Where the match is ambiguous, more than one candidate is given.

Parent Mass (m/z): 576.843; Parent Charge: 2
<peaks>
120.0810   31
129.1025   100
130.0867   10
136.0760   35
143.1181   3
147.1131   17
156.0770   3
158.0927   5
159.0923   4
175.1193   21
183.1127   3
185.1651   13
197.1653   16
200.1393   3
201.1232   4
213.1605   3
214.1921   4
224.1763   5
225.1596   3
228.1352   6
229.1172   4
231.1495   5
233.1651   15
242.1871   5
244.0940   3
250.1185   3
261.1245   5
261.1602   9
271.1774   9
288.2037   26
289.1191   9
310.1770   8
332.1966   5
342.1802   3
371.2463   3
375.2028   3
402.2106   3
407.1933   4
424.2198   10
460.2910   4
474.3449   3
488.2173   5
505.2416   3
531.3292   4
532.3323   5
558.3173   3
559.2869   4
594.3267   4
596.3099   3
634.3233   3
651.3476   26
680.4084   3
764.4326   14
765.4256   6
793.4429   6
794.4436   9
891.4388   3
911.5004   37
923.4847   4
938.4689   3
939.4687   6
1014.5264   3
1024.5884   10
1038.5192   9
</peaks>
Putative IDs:
1) KIFIGGLNYK (99%)
Elemental formula: C56H89N13O13
Calculated mass: 1151.6703 Da
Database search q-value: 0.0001
Observed mass: 1151.671 Da
Identified fragments: 120.08: immonium F | 129.10: y1-H2O | 130.09: y1-NH3 | 136.08: immonium Y | 147.11: y1 | 214.19: a2 | 224.18: b2-H2O | 225.16: b2-NH3 | 228.14: internal-IGG | 242.19: b2 | 271.18: b5-H2O^2 | 310.18: y2 | 342.18: internal-GGLN | 371.25: b3-H2O | 375.20: internal-FIGG | 407.19: y3-NH3 | 424.22: y3 | 594.33: y5 | 634.32: y6-NH3 | 651.35: y6 | 764.43: y7 | 911.50: y8 | 1024.59: y9

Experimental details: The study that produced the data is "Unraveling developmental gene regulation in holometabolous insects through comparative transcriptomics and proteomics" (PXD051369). The sample was taken from Bombyx mori. Experimental condition: material: whole animal; time: pupa, day 3 post-pupation; stage: pupa. Protein cleavage by trypsin. The mass spectrometer used was Orbitrap Exploris 480, with HCD as the fragmentation method.